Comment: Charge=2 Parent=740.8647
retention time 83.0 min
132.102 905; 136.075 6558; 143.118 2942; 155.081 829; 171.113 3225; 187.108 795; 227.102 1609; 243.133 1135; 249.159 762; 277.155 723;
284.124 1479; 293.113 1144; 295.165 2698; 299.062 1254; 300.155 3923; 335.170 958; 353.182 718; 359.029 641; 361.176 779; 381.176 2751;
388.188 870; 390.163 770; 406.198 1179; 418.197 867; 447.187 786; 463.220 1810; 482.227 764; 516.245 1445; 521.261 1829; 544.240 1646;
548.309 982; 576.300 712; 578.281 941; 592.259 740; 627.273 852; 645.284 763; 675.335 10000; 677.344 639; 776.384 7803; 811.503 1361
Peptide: GIEYLETPGPEYL
Certainty: high
Modified residues: none | Elemental formula: C69H101N13O23 | Precursor mass error: +1.0 ppm | Share of listed intensity explained: 80% | From protein: FAD dependent oxidoreductase domain-containing protein (SMACR_02862, A0A8S8ZS38) | Protein positions: 121-133 | Order not shown by the fragments: G1-I2, P10-E11
What each peak is:
mz,ion
132.10,y1
295.17,y2
521.26,y4
578.28,y5
675.34,y6
776.38,y7
171.11,b2
300.16,b3
463.22,b4
576.30,b5
277.16,y2-H2O
406.20,y3-H2O
143.12,a2
548.31,a5
155.08,internal-PG
227.10,internal-PE
243.13,internal-IE
284.12,internal-GPE
293.11,internal-EY
353.18,internal-TPGP
381.18,internal-PGPE
447.19,internal-GPEY
544.24,internal-PGPEY
136.08,immonium Y

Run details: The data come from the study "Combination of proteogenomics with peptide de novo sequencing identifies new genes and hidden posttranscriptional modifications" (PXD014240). organism=Sordaria macrospora. Protein cleavage by trypsin.